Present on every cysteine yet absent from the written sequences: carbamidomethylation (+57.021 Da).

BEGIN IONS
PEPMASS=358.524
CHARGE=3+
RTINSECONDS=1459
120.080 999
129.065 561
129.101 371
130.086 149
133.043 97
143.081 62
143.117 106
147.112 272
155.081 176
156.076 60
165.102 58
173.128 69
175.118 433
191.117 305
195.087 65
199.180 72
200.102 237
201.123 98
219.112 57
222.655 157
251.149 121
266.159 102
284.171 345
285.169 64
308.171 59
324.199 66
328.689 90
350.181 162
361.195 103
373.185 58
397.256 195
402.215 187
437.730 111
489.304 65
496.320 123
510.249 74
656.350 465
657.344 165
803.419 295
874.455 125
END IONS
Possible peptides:
1. AGAAFCVIHK, 0.99
Calculated monoisotopic mass: 1072.5488 Da | Bond coverage: 8 of 9 | Precursor neutral mass: 1072.550 Da | Order taken from the database: A1-G2
Ions assigned: y1 = 147.112, y2 = 284.171, y3 = 397.256, y4 = 496.320, y5 = 656.350, y6 = 803.419, y6^2 = 402.215, y7 = 874.455, y7^2 = 437.730, b2 = 129.065, b3 = 200.102, y1-18 = 129.101, y1-17 = 130.086, y2-18 = 266.159, internal-AA = 143.081, internal-AF-28 = 191.117, internal-AF = 219.112, internal-IH = 251.149, internal-CVIH = 510.249, immonium F = 120.080, immonium C(cam) = 133.043

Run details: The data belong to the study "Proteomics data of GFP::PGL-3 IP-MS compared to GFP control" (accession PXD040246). Source species: Caenorhabditis elegans. The sample: material: embryos; treatment: heat stress (26 °C); extract: GFP-Trap immunoprecipitation. The digest was prepared with trypsin. Fragment spectra were generated by HCD and measured on Orbitrap Exploris 480.